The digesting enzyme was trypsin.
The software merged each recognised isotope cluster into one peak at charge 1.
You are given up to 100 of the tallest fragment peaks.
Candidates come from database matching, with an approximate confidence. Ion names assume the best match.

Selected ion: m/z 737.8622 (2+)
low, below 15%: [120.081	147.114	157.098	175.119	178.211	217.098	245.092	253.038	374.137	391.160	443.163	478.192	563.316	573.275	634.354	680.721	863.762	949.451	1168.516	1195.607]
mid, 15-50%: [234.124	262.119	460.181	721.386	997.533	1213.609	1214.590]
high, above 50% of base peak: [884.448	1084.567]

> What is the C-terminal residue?
Arginine, i.e. R.

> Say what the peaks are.
ion	m/z
y1	175.119
y5	563.316
y6	634.354
y7	721.386
y8	884.448
y9	997.533
y10	1084.567
y11	1213.609
b2	262.119
b3	391.160
b4	478.192
y11-H2O	1195.607
b2-NH3	245.092
b3-NH3	374.137
b4-H2O	460.181
a2	234.124
immonium F	120.081

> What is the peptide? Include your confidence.
NFESIYSASTLSR (almost certain, 99%)

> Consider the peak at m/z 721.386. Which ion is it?
The ion y7 accounts for m/z 721.386: the last 7 residues (SASTLSR), charge 1+.

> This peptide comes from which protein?
Disintegrin and metalloproteinase domain-containing protein 12 isoform X1 (LOC118270259, A0A9R0EXR1, Spodoptera frugiperda), residues 1290 to 1302; number of other genes with the same peptide: 1.